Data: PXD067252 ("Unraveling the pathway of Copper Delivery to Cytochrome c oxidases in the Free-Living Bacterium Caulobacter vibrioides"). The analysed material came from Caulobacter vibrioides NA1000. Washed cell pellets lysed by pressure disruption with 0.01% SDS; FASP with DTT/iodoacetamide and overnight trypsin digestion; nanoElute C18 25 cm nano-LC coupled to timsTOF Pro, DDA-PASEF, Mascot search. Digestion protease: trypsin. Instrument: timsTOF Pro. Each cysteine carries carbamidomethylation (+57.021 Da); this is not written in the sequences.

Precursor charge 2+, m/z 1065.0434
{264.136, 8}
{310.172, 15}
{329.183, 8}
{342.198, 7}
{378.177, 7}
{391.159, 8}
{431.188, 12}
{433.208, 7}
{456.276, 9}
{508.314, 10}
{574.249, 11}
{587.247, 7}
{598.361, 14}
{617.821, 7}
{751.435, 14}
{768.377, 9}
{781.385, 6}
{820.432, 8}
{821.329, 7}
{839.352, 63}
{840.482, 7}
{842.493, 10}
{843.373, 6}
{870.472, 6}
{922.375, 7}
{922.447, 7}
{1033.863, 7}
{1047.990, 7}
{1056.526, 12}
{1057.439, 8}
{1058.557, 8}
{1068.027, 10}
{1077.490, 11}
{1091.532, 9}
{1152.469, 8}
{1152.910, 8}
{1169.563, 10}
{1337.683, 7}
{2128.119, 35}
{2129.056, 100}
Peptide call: GVEFDQYPSEILSGVVVYK 0.90
Molecular formula: C99H149N21O31 | Monoisotopic mass: 2128.0728 Da | Precursor error: -0.3 ppm | Explained intensity: 27% | Cleavages seen: 6 of 18 | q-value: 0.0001 | Taxon: Caulobacter vibrioides
Labelled peaks:
{264.136, 8} "?"
{310.172, 15} "y2"
{329.183, 8} "?"
{342.198, 7} "?"
{378.177, 7} "?"
{391.159, 8} "internal FDQ"
{431.188, 12} "?"
{433.208, 7} "b4"
{456.276, 9} "?"
{508.314, 10} "y4"
{574.249, 11} "?"
{587.247, 7} "?"
{598.361, 14} "?"
{617.821, 7} "?"
{751.435, 14} "y7"
{768.377, 9} "?"
{781.385, 6} "?"
{820.432, 8} "?"
{821.329, 7} "?"
{839.352, 63} "b7"
{840.482, 7} "?"
{842.493, 10} "?"
{843.373, 6} "?"
{870.472, 6} "?"
{922.375, 7} "?"
{922.447, 7} "?"
{1033.863, 7} "?"
{1047.990, 7} "?"
{1056.526, 12} "parent-NH3^2"
{1057.439, 8} "?"
{1058.557, 8} "?"
{1068.027, 10} "?"
{1077.490, 11} "?"
{1091.532, 9} "?"
{1152.469, 8} "b10"
{1152.910, 8} "?"
{1169.563, 10} "?"
{1337.683, 7} "?"
{2128.119, 35} "?"
{2129.056, 100} "?"